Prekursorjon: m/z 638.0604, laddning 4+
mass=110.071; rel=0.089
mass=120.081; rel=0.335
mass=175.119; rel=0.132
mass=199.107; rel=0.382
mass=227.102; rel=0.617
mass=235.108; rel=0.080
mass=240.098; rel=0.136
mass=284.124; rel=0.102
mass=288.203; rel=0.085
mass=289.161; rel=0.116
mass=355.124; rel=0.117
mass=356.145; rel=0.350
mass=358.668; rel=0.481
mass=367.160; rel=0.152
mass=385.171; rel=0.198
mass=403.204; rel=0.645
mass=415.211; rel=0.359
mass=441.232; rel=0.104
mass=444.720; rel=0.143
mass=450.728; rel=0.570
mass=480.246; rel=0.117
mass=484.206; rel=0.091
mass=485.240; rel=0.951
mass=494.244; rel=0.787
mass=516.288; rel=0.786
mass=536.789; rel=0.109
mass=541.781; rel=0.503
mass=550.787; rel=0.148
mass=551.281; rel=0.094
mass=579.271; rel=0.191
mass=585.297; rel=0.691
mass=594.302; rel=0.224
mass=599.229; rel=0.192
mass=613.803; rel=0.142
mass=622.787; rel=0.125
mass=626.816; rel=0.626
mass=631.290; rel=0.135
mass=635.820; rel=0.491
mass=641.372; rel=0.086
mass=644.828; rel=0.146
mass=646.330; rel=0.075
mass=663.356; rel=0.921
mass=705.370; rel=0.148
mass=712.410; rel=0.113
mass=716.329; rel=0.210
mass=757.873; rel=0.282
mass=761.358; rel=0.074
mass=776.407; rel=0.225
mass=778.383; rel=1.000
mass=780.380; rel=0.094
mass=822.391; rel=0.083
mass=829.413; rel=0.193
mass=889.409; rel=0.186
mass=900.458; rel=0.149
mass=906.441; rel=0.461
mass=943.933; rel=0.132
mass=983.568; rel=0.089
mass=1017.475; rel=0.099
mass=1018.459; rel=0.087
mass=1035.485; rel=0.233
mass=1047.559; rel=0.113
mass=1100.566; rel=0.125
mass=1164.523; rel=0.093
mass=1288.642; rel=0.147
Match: RMYGAHLASISTPEEQDFINNR
Match confidence: firm, 99%
Chemical formula: C109H169N33O36S; Calculated mass: 2548.2129 Da; Bonds covered: 17 of 21; From protein: Brevican core protein (BCAN, Q96GW7); Measured neutral mass: 2548.212 Da
Peak assignments: 778.383 y6, 485.240 b9-H2O²⁺, 663.356 y5, 494.244 b9²⁺, 516.288 y4, 585.297 b11-H2O²⁺, 403.204 y3, 227.102 int PE, 450.728 b8²⁺, 541.781 b10-H2O²⁺, 635.820 b12-H2O²⁺, 358.668 b6²⁺, 906.441 y7, 199.107 int TP, 415.211 b7²⁺, 356.145 int PEE, 120.081 F immonium, 757.873 b14²⁺, 1035.485 y8, 594.302 b11²⁺, 716.329 b6, 829.413 b7, 599.229 int PEEQD, 579.271 b5, 889.409 y7-NH3, 900.458 b8, 550.787 b10²⁺, 1288.642 b12, 644.828 b12²⁺, 444.720 y7-H2O²⁺, 631.290 y10²⁺, 175.119 y1, 943.933 b17²⁺, 1100.566 b10, 289.161 y2, 1017.475 b18²⁺, 1164.523 y9, 484.206 int PEEQ, 110.071 H immonium, 1018.459 y8-NH3, 822.391 b15²⁺, 646.330 y5-NH3, 761.358 y6-NH3

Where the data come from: The sample was taken from Homo sapiens. Tandem mass spectra were obtained by HCD.